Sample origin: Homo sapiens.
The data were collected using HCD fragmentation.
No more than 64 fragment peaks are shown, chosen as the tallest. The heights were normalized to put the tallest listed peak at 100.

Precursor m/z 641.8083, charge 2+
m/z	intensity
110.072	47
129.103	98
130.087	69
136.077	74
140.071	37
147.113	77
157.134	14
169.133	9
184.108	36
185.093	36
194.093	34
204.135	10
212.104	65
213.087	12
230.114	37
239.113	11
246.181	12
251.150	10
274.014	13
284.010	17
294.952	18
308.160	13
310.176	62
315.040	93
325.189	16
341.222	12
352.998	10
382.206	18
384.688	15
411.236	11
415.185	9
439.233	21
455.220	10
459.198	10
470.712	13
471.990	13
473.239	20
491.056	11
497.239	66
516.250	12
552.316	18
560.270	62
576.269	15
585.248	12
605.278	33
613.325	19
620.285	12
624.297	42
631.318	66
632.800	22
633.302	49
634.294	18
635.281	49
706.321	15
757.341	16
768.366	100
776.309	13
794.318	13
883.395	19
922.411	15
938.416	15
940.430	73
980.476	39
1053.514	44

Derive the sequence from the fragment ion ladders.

Precursor (2+) at m/z 641.8083: neutral mass 1281.602 Da.

y-ion series, C-terminus onward, starting at 19.018 (water plus a proton):
y1 147.113: +128.095 = K
y2 310.176: +163.063 = Y
y3 473.239: +163.063 = Y
y4 560.270: +87.031 = S
y5 631.318: +71.048 = A
y6 768.366: +137.048 = H
y7 883.395: +115.029 = perhaps D
y8 940.430: +57.035 = G
y9 1053.514: +113.084 = L/I
From the final y ion to the whole peptide (MH+): 229.10 = a gap consistent with Q + T

Combined: {229.10}LG{115.029}HASYYK. These steps give only the mass of each gap. Leu and Ile weigh the same, so both are written L.

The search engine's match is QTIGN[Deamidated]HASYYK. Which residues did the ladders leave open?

229.10 = QT (calculated 229.106)
115.029 = N[Deamidated] (calculated 115.027)
Its calculated mass is 1281.599 Da, and the precursor gives 1281.602.

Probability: 99%
Peak annotations: [(110.072, "imm. H"), (129.103, "y1-H2O"), (130.087, "y1-NH3"), (136.077, "imm. Y"), (147.113, "y1"), (212.104, "b2-H2O"), (213.087, "b2-NH3"), (230.114, "b2"), (310.176, "y2"), (325.189, "b3-H2O"), (382.206, "b4-H2O"), (384.688, "y6^2"), (459.198, "int(HASY)"), (470.712, "y8^2"), (473.239, "y3"), (497.239, "b5-H2O"), (560.270, "y4"), (631.318, "y5"), (632.800, "parent-H2O^2"), (633.302, "parent-NH3^2"), (634.294, "b6-H2O"), (635.281, "b6-NH3"), (706.321, "b7-NH3"), (768.366, "y6"), (883.395, "y7"), (922.411, "y8-H2O"), (940.430, "y8"), (1053.514, "y9")]